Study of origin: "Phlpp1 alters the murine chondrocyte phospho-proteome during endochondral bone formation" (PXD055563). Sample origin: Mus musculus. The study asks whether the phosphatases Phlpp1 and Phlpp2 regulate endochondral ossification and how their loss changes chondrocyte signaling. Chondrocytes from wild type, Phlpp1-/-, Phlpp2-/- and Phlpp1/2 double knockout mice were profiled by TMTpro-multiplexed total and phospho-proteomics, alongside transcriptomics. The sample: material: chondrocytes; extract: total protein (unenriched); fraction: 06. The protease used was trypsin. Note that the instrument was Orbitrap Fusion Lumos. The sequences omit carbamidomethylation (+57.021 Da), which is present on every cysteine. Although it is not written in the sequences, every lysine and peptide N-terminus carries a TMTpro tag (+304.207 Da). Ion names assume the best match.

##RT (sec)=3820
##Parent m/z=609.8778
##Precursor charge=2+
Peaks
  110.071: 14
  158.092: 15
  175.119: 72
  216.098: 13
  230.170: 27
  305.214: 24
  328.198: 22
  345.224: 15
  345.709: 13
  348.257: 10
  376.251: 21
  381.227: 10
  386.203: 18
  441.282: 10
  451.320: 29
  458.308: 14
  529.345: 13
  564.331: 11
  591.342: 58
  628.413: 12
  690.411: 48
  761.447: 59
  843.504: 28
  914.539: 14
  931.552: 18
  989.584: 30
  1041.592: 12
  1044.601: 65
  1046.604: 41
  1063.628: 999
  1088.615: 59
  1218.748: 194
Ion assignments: 158.092 y(1)-NH3, 175.119 y(1), 305.214 whole tag, 328.198 y(3)-NH3, 345.224 y(3), 348.257 a(1), 376.251 b(1), 386.203 int. SQVA, 441.282 y(4)-NH3, 458.308 y(4), 529.345 y(5), 591.342 b(3), 628.413 y(6), 690.411 b(4), 761.447 b(5), 843.504 y(8), 931.552 b(7), 1218.748 precursor
Ranking:
1. ASQVAIGIR: 0.99
Elemental formula: C47[13C]7H96N14[15N]2O15 | Calculated monoisotopic mass: 1217.7417 Da | Precursor error: -0.5 ppm | Bond coverage: 7 of 8 | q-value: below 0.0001 | Protein: Scinderin (Scin, Q60604) | Organism: Mus musculus | Neutral mass: 1217.741 Da | Order not shown by the fragments: S2-Q3